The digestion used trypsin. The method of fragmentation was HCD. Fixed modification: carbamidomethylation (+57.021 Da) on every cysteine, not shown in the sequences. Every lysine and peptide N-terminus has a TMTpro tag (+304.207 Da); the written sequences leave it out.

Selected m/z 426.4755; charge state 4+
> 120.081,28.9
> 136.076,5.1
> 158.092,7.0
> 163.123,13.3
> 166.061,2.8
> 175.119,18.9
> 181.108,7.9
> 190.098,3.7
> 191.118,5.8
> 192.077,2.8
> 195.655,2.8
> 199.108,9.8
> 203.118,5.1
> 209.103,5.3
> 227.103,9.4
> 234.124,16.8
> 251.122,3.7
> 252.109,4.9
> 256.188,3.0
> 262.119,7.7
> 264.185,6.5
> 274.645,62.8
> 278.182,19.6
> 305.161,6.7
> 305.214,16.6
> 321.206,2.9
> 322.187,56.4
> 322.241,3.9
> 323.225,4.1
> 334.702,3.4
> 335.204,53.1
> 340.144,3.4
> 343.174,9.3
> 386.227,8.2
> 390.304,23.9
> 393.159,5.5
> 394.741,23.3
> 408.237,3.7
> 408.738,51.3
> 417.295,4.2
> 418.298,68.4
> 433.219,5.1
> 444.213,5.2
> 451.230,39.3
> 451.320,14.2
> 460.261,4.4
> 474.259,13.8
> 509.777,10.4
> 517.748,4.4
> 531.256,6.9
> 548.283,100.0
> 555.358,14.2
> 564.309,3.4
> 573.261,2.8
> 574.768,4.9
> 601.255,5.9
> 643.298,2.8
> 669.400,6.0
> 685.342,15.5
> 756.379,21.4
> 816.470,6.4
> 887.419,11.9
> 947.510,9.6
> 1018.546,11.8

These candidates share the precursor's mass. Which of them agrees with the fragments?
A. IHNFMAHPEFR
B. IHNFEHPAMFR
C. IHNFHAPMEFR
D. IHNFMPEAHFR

A, that is, IHNFMAHPEFR.

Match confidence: very strong
Peak assignments:
120.081	Imm-F
158.092	y(1)-NH3
175.119	y(1)
181.108	AH-CO internal
199.108	PE-CO internal
209.103	AH internal
227.103	PE internal
234.124	NF-CO internal
252.109	HN internal
262.119	NF internal
274.645	y(4)++
278.182	b(2)++
305.161	y(2)-NH3
305.214	intact tag
322.187	y(2)
335.204	b(3)++
340.144	MAH internal
343.174	y(5)++
390.304	a(1)
393.159	NFM internal
408.738	b(4)++
418.298	b(1)
433.219	y(3)-H2O
444.213	y(7)++
451.230	y(3)
474.259	b(5)++
509.777	b(6)++
517.748	y(8)++
531.256	y(4)-NH3
548.283	y(4)
555.358	b(2)
574.768	y(9)++
643.298	y(10)++
669.400	b(3)
685.342	y(5)
756.379	y(6)
816.470	b(4)
887.419	y(7)
947.510	b(5)
1018.546	b(6)